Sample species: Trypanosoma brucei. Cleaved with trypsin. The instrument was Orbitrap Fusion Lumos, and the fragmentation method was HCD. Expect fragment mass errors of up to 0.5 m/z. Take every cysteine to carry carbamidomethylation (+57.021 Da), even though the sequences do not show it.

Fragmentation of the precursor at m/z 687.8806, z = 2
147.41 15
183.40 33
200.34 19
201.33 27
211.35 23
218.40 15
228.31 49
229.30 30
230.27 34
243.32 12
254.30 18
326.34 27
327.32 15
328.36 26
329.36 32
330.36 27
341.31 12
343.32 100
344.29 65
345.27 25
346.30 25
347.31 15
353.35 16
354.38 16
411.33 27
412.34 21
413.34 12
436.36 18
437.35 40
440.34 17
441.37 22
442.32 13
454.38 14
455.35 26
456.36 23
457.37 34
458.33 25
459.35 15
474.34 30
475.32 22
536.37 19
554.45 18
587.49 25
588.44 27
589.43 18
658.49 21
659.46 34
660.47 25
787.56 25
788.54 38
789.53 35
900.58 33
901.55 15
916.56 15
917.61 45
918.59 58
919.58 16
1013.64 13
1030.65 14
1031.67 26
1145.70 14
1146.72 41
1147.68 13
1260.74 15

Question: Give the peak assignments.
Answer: 474.34 -> y4+ | 587.49 -> y5+ +I | 900.58 -> y8+ +NAQ | 1013.64 -> y9+ +L | 788.54 -> b7+ | 457.37 -> b4-H2O+

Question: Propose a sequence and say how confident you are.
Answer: ITFLNAQIANNR
Probability: 98%